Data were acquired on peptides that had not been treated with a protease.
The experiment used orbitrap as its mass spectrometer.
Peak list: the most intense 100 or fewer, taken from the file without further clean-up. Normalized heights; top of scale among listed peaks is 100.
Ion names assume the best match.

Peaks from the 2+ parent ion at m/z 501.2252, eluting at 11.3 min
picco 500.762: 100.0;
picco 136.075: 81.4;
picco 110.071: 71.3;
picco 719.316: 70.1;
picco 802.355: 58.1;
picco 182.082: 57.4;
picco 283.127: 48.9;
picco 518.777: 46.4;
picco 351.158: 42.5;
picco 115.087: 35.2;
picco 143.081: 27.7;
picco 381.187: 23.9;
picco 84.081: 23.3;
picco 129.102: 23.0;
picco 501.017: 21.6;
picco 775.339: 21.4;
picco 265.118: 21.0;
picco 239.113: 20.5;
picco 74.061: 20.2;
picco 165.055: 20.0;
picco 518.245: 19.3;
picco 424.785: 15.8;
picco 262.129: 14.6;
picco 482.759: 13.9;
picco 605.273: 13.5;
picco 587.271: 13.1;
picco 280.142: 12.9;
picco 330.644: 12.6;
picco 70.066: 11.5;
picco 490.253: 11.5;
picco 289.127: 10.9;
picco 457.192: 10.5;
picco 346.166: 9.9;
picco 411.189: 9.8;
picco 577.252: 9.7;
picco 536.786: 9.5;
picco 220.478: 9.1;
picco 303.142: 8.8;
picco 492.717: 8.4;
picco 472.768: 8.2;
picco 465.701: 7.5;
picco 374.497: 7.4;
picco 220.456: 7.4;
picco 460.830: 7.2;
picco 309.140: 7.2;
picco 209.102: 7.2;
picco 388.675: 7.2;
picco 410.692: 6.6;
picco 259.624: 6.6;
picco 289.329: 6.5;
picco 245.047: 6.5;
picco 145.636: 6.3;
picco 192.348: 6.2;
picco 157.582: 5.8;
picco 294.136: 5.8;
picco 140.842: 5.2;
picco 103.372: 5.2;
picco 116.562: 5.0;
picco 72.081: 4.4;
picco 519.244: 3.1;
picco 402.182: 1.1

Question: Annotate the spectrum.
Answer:
- y1, 182.082
- y2, 283.127
- y8^2, 465.701
- b2, 143.081
- b3, 280.142
- b4, 381.187
- b5, 518.245
- b5^2, 259.624
- b6, 605.273
- b6^2, 303.142
- b7, 719.316
- b8^2, 410.692
- y2-H2O, 265.118
- y8-NH3^2, 457.192
- b3-H2O, 262.129
- b6-H2O, 587.271
- b6-H2O^2, 294.136
- b7-H2O^2, 351.158
- b8-H2O, 802.355
- b8-NH3^2, 402.182
- a2, 115.087
- a5, 490.253
- precursor-NH3^2, 492.717
- int AH, 209.102
- int HT, 239.113
- imm(T), 74.061
- imm(H), 110.071
- imm(Y), 136.075
- b5 isotope, 519.244

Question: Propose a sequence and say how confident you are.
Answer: AAHTHSNTY (confidence 99%)

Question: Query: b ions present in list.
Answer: b2, b3, b4, b5, b6, b7 and b8.